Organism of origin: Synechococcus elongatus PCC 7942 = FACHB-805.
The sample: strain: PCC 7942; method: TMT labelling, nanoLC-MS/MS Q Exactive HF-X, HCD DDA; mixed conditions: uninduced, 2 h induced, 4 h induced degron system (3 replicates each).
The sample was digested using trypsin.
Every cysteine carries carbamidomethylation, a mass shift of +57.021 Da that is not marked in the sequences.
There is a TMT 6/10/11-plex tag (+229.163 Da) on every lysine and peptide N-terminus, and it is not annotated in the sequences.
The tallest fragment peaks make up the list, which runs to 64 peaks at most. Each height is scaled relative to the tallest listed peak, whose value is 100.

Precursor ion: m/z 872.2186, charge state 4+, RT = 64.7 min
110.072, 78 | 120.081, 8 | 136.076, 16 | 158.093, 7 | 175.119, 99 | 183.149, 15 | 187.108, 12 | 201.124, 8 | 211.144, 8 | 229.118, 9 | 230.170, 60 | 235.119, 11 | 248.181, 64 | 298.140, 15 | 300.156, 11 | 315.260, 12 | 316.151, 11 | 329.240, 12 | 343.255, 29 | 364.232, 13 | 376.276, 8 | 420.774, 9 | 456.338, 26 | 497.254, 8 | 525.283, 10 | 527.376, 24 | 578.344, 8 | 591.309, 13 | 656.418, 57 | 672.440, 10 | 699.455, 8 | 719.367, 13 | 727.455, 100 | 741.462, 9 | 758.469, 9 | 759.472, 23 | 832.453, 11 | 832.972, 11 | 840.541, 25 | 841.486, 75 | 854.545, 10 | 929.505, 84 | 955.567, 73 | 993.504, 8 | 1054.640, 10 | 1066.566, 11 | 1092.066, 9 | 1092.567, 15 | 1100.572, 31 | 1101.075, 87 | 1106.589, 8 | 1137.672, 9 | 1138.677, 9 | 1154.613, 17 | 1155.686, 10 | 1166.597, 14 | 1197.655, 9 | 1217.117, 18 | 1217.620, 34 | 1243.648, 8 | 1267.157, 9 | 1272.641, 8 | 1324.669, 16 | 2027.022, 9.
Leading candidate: LIAEAIDVTMPGQYRPQGHLHPLQSTIDR
Probability: 99%
Modified residues: only the fixed ones
Molecular formula: C151[13C]4H250N43[15N]O45S
Calculated mass: 3484.8452 Da
Precursor mass error: +0.0 ppm
Intensity explained: 62%
Cleavages seen: 16 of 28
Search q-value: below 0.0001
Assignments:
| m/z | ion |
|---|---|
| 175.12 | y1 +R |
| 591.31 | y5 |
| 719.37 | y6 +Q |
| 832.45 | y7 +L |
| 929.51 | y8 +P |
| 1066.57 | y9 +H |
| 1100.57 | y19^2 |
| 343.26 | b1 +L |
| 456.34 | b2 +I |
| 527.38 | b3 +A |
| 656.42 | b4 +E |
| 727.46 | b5 +A |
| 840.54 | b6 +I |
| 955.57 | b7 +D |
| 1054.64 | b8 +V |
| 1155.69 | b9 +T |
| 158.09 | y1-NH3 |
| 1092.07 | y19-NH3^2 |
| 1137.67 | b9-H2O |
| 315.26 | a1 |
| 183.15 | internal PL-CO |
| 201.12 | internal VT |
| 211.14 | internal PL |
| 229.12 | internal ID |
| 235.12 | internal HP |
| 298.14 | internal DVT-H2O |
| 300.16 | internal AID |
| 316.15 | internal DVT |
| 110.07 | imm H |
| 136.08 | imm Y |
| 230.17 | intact tag |
| 1092.57 | y19-NH3^2 M+1 |
| 1138.68 | b9-H2O M+1 |